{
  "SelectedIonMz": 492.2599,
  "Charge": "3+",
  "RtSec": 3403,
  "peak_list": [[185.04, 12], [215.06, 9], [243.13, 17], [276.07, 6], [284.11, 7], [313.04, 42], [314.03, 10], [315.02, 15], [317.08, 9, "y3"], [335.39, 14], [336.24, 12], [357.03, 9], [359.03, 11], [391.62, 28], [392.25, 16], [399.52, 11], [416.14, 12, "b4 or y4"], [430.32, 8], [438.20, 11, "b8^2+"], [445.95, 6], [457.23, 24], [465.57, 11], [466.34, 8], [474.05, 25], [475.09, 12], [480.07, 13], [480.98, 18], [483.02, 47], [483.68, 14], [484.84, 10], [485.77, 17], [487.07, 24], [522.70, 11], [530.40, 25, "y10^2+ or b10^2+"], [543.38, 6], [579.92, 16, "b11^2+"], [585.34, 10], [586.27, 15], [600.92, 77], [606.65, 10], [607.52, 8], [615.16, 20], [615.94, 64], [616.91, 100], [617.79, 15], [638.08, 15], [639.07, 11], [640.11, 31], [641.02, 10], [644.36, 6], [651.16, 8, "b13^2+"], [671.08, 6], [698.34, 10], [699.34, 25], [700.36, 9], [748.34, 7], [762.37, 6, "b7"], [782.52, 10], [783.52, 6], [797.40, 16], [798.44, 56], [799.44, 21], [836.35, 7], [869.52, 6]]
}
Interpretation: QTVSC[+57.0215]ADILAVAAR
Estimated confidence: fair
Observed mass: 1473.758 Da

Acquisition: Proteins were cut into peptides with trypsin. Method used for fragmentation: CID. Fragment masses are of low resolution, good to about 0.5 m/z.